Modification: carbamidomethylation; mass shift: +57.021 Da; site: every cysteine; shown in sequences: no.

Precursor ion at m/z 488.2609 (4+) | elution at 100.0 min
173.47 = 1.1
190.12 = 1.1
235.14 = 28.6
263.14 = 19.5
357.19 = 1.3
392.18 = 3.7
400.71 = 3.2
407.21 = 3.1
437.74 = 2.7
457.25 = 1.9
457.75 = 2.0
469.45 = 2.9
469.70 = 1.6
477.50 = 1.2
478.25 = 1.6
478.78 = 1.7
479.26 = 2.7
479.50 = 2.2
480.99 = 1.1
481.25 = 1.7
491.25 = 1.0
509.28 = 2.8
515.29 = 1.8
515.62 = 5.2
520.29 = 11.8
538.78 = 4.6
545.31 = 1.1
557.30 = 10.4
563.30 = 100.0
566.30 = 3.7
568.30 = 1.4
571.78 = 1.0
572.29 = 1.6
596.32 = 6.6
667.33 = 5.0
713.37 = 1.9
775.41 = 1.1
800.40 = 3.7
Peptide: YVEVGRVAYISFGPHAGK - 0.99
Modifications: none
Precursor error: -0.7 ppm
Share of listed intensity explained: 80%
Observed mass: 1949.014 Da
Stretches of unproven order: G5-A8, P14-K18
Marked peaks:
173.47 = 1.1 none
190.12 = 1.1 none
235.14 = 28.6 a2
263.14 = 19.5 b2
357.19 = 1.3 y7^2+
392.18 = 3.7 b3
400.71 = 3.2 y8^2+
407.21 = 3.1 none
437.74 = 2.7 b8^2+
457.25 = 1.9 y9^2+
457.75 = 2.0 y9^2+ M+1
469.45 = 2.9 none
469.70 = 1.6 none
477.50 = 1.2 none
478.25 = 1.6 none
478.78 = 1.7 none
479.26 = 2.7 none
479.50 = 2.2 none
480.99 = 1.1 none
481.25 = 1.7 none
491.25 = 1.0 b4
509.28 = 2.8 y5
515.29 = 1.8 none
515.62 = 5.2 none
520.29 = 11.8 y15^3+
538.78 = 4.6 y10^2+
545.31 = 1.1 none
557.30 = 10.4 none
563.30 = 100.0 y16^3+
566.30 = 3.7 y6
568.30 = 1.4 none
571.78 = 1.0 none
572.29 = 1.6 none
596.32 = 6.6 y17^3+
667.33 = 5.0 none
713.37 = 1.9 y7
775.41 = 1.1 none
800.40 = 3.7 y8

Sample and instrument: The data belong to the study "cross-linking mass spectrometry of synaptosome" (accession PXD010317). Sample source (organism): Mus musculus. Sample details: run type: fraction series; strain: C57BL/6; material: hippocampus; extract: synaptosome fraction; treatment: DSSO cross-linking; fraction: SCX fraction 19. Peptides were generated by digestion with trypsin. The measurements used LTQ Orbitrap Elite as the mass spectrometer and CID for fragmentation.